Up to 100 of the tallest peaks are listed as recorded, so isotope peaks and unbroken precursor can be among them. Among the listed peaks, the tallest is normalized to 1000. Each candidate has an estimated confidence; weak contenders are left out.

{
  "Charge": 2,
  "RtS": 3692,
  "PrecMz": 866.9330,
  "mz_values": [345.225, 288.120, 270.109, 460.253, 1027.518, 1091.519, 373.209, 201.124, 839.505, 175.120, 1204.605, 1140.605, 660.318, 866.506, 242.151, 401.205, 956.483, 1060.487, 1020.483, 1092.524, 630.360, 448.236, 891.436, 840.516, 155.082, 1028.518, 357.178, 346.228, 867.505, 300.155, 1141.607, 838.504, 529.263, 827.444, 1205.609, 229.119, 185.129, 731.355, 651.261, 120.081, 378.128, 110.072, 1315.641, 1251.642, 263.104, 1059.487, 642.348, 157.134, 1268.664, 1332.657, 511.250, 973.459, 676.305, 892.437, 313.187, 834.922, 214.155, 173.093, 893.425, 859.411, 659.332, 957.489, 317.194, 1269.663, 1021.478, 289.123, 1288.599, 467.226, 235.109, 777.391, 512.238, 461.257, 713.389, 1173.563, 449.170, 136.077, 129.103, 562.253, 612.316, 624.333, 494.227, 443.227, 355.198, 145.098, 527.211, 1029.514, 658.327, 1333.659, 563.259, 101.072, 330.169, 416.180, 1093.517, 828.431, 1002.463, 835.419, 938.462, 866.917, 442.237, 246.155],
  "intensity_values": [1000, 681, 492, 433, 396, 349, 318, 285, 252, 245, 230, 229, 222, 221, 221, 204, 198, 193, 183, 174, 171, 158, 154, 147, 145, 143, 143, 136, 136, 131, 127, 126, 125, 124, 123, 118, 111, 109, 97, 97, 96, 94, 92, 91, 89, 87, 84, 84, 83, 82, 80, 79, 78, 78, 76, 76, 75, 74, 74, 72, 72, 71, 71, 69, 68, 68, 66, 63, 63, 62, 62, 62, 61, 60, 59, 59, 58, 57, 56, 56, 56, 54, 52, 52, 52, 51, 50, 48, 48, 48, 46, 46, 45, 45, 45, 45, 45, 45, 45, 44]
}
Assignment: ATDIQLAENM[Oxidation]GIN[Deamidated]GLR
Estimated probability: 0.99
PTMs: oxidation on M10 and deamidation on N13 | Monoisotopic mass: 1731.8461 Da | Precursor mass error: +3.1 ppm | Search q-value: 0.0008 | Order taken from the database: A1-T2, G11-I12, G14-L15
Fragment assignments:
101.072 Imm-Q
145.098 a2
155.082 b2-H2O
157.134 LA-CO internal
173.093 b2
175.120 y1
185.129 LA internal
201.124 DI-CO internal
214.155 IQ-CO internal
229.119 DI internal
242.151 IQ internal
270.109 b3-H2O
288.120 b3
289.123 b3 iso1
313.187 QLA internal
330.169 TDI internal
345.225 y3
346.228 y3 iso1
357.178 DIQ internal
373.209 a4
401.205 b4
443.227 y4-NH3
460.253 y4
461.257 y4 iso1
511.250 b5-H2O
512.238 b5-NH3
529.263 b5
624.333 b6-H2O
630.360 y6
642.348 b6
658.327 y12-NH3^2
713.389 b7
777.391 y7
827.444 y8-CH4SO
891.436 y8
892.437 y8 iso1
938.462 b9-H2O
956.483 y9-CH4SO
957.489 y9-CH4SO iso1
1002.463 y9-H2O
1020.483 y9
1021.478 y9 iso1
1027.518 y10-CH4SO
1028.518 y10-CH4SO iso1
1029.514 y10-CH4SO iso2
1091.519 y10
1092.524 y10 iso1
1140.605 y11-CH4SO
1141.607 y11-CH4SO iso1
1204.605 y11
1205.609 y11 iso1
1268.664 y12-CH4SO
1269.663 y12-CH4SO iso1
1315.641 y12-NH3
1332.657 y12
1333.659 y12 iso1

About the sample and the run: The enzyme used for digestion was trypsin. Fragment spectra were generated by HCD and measured on Q Exactive HF.